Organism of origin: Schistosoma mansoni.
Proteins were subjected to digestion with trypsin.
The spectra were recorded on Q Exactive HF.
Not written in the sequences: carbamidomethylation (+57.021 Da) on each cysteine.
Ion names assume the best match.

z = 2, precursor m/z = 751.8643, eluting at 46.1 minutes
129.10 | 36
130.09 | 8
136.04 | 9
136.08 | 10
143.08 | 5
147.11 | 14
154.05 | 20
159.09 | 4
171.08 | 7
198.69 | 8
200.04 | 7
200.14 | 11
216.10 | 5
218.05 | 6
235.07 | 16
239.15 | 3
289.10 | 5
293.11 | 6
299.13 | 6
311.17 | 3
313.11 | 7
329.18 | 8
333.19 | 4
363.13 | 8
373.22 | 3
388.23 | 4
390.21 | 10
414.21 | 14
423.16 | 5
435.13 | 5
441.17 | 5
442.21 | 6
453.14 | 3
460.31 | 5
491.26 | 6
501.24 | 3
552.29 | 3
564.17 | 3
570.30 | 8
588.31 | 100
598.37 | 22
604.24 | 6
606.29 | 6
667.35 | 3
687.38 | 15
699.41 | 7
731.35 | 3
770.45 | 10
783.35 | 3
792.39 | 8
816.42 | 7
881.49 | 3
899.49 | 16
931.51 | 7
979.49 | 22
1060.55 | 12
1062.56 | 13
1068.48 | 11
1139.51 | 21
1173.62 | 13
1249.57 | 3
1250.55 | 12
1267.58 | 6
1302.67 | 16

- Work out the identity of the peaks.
  y3 388.23, y5 598.37, y6 699.41, y7 770.45, y8 899.49, y9 1062.56, b3 313.11, b4 441.17, b5 604.24, y8-H2O 881.49, b4-H2O 423.16, immonium Y 136.08

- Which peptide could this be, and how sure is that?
  - [Gln->pyro-Glu]-QNSQYEATPIVNR, probability 99%
Probably co-isolated: SM[Oxidation]QCYEVPTGWK [z=2] - y1 147.11, b2 235.07, y2 333.19, b3 363.13, y3 390.21, y4 491.26, y5 588.31, y6 687.38, y7 816.42, y8 979.49, y9 1139.51, y10 1267.58